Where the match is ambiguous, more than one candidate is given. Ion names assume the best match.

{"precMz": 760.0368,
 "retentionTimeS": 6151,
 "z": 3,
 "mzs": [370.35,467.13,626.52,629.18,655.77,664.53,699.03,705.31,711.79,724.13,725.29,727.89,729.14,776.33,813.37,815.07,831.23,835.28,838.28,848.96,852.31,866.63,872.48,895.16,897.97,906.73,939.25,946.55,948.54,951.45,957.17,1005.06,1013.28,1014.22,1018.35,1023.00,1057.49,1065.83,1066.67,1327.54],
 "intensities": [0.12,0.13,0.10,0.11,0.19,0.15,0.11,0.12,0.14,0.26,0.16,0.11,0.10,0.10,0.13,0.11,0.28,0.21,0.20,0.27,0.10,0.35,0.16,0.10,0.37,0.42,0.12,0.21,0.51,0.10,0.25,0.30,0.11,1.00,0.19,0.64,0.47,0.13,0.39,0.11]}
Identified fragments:
y8	852.31
y12	1327.54
b4	370.35
b8	838.28
b9	951.45
b17^2+	906.73
b18^2+	957.17
b19^2+	1023.00
b20^2+	1065.83
y8-17	835.28
y4 or b5	467.13
b20-17^2+ or b20-18^2+	1057.49
Rank 1: AKAVPEELLQTDMNTGLTMSE, almost certain
Modifications: none
Mass error: +0.8 ppm
Cleavages seen: 8 of 20
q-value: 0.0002
Organism: Schizosaccharomyces pombe
Observed mass: 2277.089 Da
Stretches of unproven order: A1-V4, P5-L8, Q10-M13, N14-L17

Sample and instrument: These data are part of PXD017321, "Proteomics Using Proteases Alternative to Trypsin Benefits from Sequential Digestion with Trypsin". Species of origin: Schizosaccharomyces pombe OY26. Spectra from LTQ Orbitrap Elite, fragmentation method CID. Expect fragment mass errors of up to 0.5 m/z.